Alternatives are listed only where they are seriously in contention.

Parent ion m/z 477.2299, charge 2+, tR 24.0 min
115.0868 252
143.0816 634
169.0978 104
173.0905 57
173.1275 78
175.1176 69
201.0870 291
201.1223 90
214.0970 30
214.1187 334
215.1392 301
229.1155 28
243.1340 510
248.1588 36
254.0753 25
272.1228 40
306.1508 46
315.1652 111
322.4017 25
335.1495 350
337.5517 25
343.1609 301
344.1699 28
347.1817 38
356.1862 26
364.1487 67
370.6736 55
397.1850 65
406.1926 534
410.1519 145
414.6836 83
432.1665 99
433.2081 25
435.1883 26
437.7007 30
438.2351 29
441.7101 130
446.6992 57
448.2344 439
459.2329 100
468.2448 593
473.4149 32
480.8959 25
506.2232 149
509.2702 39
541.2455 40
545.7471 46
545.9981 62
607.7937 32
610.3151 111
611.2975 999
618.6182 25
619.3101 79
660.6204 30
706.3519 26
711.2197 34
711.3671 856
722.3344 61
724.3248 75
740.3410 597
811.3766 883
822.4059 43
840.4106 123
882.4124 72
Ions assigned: 175.12 [y1+], 335.15 [y2+], 448.23 [y3+], 611.30 [y4+], 306.15 [y4++], 740.34 [y5+], 370.67 [y5++], 811.38 [y6+], 406.19 [y6++], 882.41 [y7+], 441.71 [y7++], 143.08 [b2+], 214.12 [b3+], 343.16 [b4+], 506.22 [b5+], 619.31 [b6+], 722.33 [y5-H2O+], 397.19 [y6-H2O++], 115.09 [a2+], 315.17 [a4+], 173.09 [internal AE-CO], 201.09 [internal AE], 272.12 [internal AAE], 364.15 [internal AEY], 435.19 [internal AAEY]
Matches: {"AAAEYLC[Carbamidomethyl]R": 0.99}
PTMs: carbamidomethylation on C7
Formula: C40H64N12O13S
Calculated monoisotopic mass: 952.4437 Da
Mass error: +1.7 ppm
Observed mass: 952.445 Da
Residues the ladder does not order: none

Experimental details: Method used for fragmentation: HCD. The sample consists of synthetic peptides.